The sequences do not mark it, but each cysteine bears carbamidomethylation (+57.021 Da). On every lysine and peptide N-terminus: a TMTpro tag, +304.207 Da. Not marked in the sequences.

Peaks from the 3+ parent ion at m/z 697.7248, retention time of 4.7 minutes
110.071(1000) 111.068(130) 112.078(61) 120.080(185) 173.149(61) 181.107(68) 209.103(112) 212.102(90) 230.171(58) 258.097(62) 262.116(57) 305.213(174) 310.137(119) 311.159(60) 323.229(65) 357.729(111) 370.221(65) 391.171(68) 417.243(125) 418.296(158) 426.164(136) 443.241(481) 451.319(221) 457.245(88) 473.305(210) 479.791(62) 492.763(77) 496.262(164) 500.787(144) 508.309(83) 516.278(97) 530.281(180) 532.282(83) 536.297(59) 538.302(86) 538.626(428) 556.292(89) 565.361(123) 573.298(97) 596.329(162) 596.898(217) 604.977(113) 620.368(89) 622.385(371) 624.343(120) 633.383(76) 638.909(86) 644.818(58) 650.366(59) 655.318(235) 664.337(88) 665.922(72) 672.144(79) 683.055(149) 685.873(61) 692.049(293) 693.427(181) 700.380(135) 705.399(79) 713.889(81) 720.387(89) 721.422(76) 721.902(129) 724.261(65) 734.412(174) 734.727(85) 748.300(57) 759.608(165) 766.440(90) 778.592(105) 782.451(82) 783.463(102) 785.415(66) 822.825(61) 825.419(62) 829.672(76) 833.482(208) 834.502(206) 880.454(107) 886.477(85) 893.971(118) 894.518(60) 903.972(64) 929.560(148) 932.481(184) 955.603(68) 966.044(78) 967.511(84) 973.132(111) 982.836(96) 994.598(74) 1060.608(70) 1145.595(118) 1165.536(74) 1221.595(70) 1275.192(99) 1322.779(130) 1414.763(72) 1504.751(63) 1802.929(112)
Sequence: PAFNVINGGSHAGNK
Estimated confidence: confident, 99%
Modified residues: only the fixed ones
Elemental formula: C80[13C]14H149N23[15N]4O26
Cleavages seen: 10 of 14
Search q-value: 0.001
Cleavage: one end was not made by the enzyme
Order not fixed by the main ion series: P1-A2, G8-H11
Fragment assignments: imm(H) at 110.071, imm(F) at 120.080, cleaved tag at 305.213, y1 at 451.319, b2 at 473.305, y8++ at 516.278, y2 at 565.361, y9++ at 573.298, b3 at 620.368, y3 at 622.385, precursor-NH3+++ at 692.049, y4 at 693.427, b4 at 734.412, b5 at 833.482, b7 at 1060.608, y9 at 1145.595

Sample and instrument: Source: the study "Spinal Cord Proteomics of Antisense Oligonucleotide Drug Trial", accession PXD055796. Biological source: Homo sapiens. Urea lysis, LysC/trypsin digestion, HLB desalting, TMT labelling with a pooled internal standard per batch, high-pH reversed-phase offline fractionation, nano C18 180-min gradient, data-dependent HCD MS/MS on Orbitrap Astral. Conditions of this sample: run type: fraction series; material: spinal cord tissue; extract: high-pH reversed-phase peptide fraction; fraction: 24. The protease used was trypsin. Note that the data were acquired on Orbitrap Astral with HCD fragmentation.